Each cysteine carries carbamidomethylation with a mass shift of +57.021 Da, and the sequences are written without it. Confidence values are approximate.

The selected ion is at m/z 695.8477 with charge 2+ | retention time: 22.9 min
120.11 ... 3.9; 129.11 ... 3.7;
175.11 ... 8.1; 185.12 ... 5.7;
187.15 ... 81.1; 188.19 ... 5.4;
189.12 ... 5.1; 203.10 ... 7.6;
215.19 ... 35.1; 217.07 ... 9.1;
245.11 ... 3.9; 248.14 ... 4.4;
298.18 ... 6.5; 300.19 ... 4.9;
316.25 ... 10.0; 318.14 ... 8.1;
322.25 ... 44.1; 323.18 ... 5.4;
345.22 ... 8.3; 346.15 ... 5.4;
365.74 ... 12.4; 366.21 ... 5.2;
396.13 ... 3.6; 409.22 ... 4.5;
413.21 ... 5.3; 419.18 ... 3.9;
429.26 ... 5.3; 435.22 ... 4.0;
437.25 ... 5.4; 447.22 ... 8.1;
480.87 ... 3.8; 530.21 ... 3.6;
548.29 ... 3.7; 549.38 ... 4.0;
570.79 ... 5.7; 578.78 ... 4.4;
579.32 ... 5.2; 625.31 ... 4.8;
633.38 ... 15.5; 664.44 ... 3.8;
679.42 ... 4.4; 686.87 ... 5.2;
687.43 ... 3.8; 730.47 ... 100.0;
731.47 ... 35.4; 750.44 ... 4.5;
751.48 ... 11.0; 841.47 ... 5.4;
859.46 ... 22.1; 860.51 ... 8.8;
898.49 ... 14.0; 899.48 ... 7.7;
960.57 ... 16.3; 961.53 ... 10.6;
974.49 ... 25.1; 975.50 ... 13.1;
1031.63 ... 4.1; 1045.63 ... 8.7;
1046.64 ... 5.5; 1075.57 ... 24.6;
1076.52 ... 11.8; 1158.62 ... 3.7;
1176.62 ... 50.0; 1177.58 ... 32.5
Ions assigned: 120.11 Imm-F, 175.11 y1, 187.15 a2, 215.19 b2, 298.18 b3-H2O, 316.25 b3, 322.25 y2, 365.74 y6 2+, 419.18 y3-H2O, 437.25 y3, 633.38 y5, 686.87 parent-H2O 2+, 730.47 y6, 731.47 y6 M+1, 841.47 y7-H2O, 859.46 y7, 860.51 y7 M+1, 974.49 y8, 975.50 y8 M+1, 1075.57 y9, 1076.52 y9 M+1, 1158.62 y10-H2O, 1176.62 y10, 1177.58 y10 M+1
Likeliest peptide: TITTDEPPVDFR [0.99]
Mods: none | Molecular formula: C61H95N15O22 | Precursor error: +2.3 ppm | Share of listed intensity explained: 70% | Backbone bonds with an ion: 9 of 11 | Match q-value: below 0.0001 | Protein: NADH-ubiquinone/plastoquinone oxidoreductase chain 6 (Nmar_0282, A9A350) | Protein's organism: Nitrosopumilus maritimus | Observed mass: 1389.681 Da | Order not fixed by the main ion series: T1-I2, P8-V9

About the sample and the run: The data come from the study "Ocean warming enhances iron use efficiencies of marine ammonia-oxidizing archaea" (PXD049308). organism=Nitrosopumilus maritimus SCM1. The sample: strain: SCM1; material: whole cells; medium: trace metal clean medium with 1 mM ammonia. Digestion enzyme: trypsin. The instrument in this experiment was Orbitrap Fusion. Fragment tolerance: 0.5 m/z.